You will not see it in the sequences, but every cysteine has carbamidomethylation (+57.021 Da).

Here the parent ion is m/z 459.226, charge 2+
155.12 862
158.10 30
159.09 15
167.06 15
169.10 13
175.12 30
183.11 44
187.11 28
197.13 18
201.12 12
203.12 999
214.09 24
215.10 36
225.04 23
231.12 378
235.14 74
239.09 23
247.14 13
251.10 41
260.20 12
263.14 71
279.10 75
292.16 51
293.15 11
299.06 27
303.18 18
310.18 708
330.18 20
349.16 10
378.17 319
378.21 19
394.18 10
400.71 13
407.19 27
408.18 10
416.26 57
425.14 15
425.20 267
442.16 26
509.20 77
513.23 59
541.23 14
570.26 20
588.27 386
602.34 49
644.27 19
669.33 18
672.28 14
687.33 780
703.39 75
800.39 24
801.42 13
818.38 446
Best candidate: VMVYDYK - 0.99
PTMs: none | Formula: C43H64N8O12S | Share of listed intensity explained: 75% | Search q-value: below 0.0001 | Protein's organism: Aquifex aeolicus | Order not shown by the fragments: Y6-K7
Interpreted peaks:
155.12 862 ?
158.10 30 ?
159.09 15 ?
167.06 15 ?
169.10 13 ?
175.12 30 ?
183.11 44 ?
187.11 28 ?
197.13 18 ?
201.12 12 ?
203.12 999 a(2)
214.09 24 ?
215.10 36 ?
225.04 23 ?
231.12 378 b(2)
235.14 74 VY-CO internal
239.09 23 ?
247.14 13 ?
251.10 41 YD-CO internal
260.20 12 ?
263.14 71 VY internal
279.10 75 YD internal
292.16 51 y(2)-H2O
293.15 11 y(2)-NH3
299.06 27 ?
303.18 18 ?
310.18 708 y(2)
330.18 20 b(3)
349.16 10 ?
378.17 319 VYD internal
378.21 19 ?
394.18 10 MVY internal
400.71 13 ?
407.19 27 y(3)-H2O
408.18 10 y(3)-NH3
416.26 57 ?
425.14 15 ?
425.20 267 y(3)
442.16 26 YDY internal
509.20 77 MVYD internal
513.23 59 ?
541.23 14 VYDY internal
570.26 20 y(4)-H2O
588.27 386 y(4)
602.34 49 ?
644.27 19 ?
669.33 18 y(5)-H2O
672.28 14 ?
687.33 780 y(5)
703.39 75 ?
800.39 24 ?
801.42 13 ?
818.38 446 y(6)

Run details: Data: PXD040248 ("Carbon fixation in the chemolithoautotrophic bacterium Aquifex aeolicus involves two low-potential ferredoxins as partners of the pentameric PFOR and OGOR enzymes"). The sample derives from Aquifex aeolicus. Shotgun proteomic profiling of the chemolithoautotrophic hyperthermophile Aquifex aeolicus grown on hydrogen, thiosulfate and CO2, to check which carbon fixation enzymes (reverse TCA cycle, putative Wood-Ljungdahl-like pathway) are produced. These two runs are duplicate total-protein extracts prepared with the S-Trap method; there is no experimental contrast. Recorded for this sample: strain: VF5; material: cells; medium: SME mineral medium with thiosulfate under H2/CO2; time: late exponential phase; extract: total protein extract (5% SDS), S-Trap digestion. The enzyme used for digestion was trypsin. MS instrument: Q Exactive | fragmentation: HCD.